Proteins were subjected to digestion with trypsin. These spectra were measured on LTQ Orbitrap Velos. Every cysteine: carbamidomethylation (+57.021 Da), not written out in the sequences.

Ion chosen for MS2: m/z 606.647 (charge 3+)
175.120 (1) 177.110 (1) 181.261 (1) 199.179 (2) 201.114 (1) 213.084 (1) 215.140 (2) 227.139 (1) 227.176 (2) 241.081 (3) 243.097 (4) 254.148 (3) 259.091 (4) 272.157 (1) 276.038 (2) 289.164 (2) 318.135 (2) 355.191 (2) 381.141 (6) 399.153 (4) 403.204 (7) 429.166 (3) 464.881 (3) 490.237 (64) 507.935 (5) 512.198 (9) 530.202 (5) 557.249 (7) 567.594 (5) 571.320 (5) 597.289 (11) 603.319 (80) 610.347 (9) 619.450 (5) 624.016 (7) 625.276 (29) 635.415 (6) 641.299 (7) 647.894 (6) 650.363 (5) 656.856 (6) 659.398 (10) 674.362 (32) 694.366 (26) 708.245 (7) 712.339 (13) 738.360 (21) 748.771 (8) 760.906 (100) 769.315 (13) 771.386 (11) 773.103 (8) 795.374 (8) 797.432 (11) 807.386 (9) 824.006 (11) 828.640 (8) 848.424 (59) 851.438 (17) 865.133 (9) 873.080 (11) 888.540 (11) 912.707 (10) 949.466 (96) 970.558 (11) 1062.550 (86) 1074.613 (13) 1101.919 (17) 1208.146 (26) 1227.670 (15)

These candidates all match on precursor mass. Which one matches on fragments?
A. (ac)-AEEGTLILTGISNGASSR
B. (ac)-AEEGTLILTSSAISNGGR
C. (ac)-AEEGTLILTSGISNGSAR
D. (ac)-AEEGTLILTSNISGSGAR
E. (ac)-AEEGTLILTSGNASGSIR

B, peptide (ac)-AEEGTLILTSSAISNGGR. The matched b and y ions number 8 for A, 12 for B, 8 for C, 7 for D and 7 for E.

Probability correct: 0.99
Peak identities:
175.120 y(1)
199.179 int(LI-CO)
215.140 int(TL)
227.176 int(LI)
241.081 int(EE-H2O)
243.097 b(2)
259.091 int(EE)
289.164 y(3)
403.204 y(4)
429.166 b(4)
490.237 y(5)
512.198 b(5)-H2O
530.202 b(5)
603.319 y(6)
625.276 b(6)-H2O
674.362 y(7)
738.360 b(7)-H2O
848.424 y(9)
851.438 b(8)-H2O
949.466 y(10)
1062.550 y(11)